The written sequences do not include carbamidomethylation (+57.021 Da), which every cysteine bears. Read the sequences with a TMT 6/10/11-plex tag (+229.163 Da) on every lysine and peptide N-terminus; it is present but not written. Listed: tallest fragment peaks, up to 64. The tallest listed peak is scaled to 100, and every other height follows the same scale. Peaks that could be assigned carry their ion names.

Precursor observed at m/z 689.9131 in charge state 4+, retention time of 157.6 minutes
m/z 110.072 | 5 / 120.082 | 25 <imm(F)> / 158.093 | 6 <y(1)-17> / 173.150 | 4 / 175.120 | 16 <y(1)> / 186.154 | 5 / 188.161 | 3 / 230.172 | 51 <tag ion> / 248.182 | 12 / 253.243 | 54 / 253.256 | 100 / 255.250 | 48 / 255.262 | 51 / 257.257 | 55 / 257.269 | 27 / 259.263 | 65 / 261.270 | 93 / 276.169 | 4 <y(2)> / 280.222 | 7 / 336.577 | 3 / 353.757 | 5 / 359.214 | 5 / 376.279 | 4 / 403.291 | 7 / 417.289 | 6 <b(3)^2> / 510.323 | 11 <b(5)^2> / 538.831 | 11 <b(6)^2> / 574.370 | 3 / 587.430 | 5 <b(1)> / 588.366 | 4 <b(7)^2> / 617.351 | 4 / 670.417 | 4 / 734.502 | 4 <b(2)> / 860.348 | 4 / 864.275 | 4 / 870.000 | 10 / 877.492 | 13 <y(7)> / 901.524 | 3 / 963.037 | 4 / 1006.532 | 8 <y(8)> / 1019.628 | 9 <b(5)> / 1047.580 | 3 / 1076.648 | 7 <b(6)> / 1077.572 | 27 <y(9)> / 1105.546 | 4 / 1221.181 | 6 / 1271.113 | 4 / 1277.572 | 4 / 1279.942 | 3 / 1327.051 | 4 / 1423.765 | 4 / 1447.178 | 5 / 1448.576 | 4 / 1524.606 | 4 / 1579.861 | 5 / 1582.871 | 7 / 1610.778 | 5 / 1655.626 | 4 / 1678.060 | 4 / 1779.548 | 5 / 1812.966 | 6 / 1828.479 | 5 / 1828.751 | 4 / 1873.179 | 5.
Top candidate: KFVADGVFKAELNNFLTR (confident)
Molecular formula: C120[13C]12H209N28[15N]3O32; Calculated monoisotopic mass: 2755.5994 Da; Mass error: +8.7 ppm; Bond coverage: 11 of 17; Protein's organism: Mytilus galloprovincialis; Observed mass: 2755.623 Da; Residues whose order the peaks leave open: A4-D5, F8-K9, L12-L16

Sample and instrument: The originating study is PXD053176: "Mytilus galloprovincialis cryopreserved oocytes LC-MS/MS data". The sample was taken from Mytilus galloprovincialis. Digest: trypsin. MS/MS acquired on LTQ Orbitrap Elite.